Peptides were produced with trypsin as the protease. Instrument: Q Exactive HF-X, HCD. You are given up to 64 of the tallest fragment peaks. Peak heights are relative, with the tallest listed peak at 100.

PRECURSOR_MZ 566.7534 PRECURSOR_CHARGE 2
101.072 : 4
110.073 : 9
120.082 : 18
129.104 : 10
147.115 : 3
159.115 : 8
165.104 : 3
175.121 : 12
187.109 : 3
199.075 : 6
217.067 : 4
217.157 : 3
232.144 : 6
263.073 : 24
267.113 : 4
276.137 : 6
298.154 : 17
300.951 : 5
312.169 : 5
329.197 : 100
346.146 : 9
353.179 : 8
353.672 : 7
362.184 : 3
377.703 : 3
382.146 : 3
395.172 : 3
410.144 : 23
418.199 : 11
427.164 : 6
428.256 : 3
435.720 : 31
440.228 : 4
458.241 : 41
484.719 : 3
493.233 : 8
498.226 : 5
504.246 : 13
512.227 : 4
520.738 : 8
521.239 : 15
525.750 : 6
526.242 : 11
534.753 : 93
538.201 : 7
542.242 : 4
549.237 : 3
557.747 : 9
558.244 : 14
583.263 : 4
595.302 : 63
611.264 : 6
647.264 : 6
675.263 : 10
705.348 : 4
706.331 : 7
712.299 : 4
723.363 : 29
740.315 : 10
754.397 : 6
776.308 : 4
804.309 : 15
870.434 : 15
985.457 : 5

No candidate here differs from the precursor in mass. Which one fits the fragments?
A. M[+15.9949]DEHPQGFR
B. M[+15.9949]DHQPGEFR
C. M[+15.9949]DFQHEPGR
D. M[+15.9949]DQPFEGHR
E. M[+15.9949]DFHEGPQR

Answer: C
Match counts for b and y ions: 6 for A, 6 for B, 17 for C, 6 for D and 9 for E.

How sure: 99%
Peak assignments: 329.197 -> y3, 534.753 -> precursor-CH4SO^2+, 595.302 -> y5, 458.241 -> y4, 435.720 -> y7^2+, 723.363 -> y6, 263.073 -> b2, 410.144 -> b3, 120.082 -> imm(F), 298.154 -> y5^2+, 804.309 -> b6, 870.434 -> y7, 558.244 -> precursor-NH3^2+, 175.121 -> y1, 675.263 -> b5, 557.747 -> precursor-H2O^2+, 110.073 -> imm(H), 346.146 -> b3-CH4SO, 493.233 -> y8^2+, 353.179 -> y6-H2O^2+, 706.331 -> y6-NH3, 353.672 -> y6-NH3^2+, 538.201 -> b4, 199.075 -> b2-CH4SO, 276.137 -> int(FQ), 232.144 -> y2, 611.264 -> b5-CH4SO, 985.457 -> y8, 312.169 -> y3-NH3, 440.228 -> y4-H2O, 267.113 -> int(HE), 776.308 -> a6, 705.348 -> y6-H2O, 101.072 -> imm(Q), 542.242 -> int(FQHE), 382.146 -> a3, 362.184 -> y6^2+, 395.172 -> int(QHE), 484.719 -> y8-NH3^2+